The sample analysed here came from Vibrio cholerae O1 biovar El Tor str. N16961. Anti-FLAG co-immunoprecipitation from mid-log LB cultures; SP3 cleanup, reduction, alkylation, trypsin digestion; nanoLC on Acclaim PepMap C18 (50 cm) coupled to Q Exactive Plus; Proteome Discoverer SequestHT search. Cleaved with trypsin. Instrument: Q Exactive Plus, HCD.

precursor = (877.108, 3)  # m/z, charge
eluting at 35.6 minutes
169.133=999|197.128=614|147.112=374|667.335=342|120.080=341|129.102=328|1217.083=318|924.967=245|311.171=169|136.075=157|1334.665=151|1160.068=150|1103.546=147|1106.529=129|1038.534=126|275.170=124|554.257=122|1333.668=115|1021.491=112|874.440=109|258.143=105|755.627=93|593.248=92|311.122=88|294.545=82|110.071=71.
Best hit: PVNNENLTSVLDARPFELSEEQK (90%)
Modified residues: none; Formula: C113H181N31O41; Calculated mass: 2628.3031 Da; Share of listed intensity explained: 85%; Bonds covered: 9 of 22; Protein: Acyl protein synthase/acyl-CoA reductase RfbN (VC_0251, Q9KV99); Taxon: Vibrio cholerae; Measured neutral mass: 2628.302 Da
Peak annotations: 169.13 (a2), 197.13 (b2), 147.11 (y1), 667.34 (y11^2), 120.08 (imm(F)), 129.10 (y1-H2O), 1217.08 (y21^2), 924.97 (y16^2), 311.17 (b3), 1334.67 (y11 M+1), 1160.07 (y20^2), 1106.53 (y9), 1038.53 (y18^2), 275.17 (y2), 554.26 (b5), 1333.67 (y11), 874.44 (y15^2), 258.14 (y2-NH3)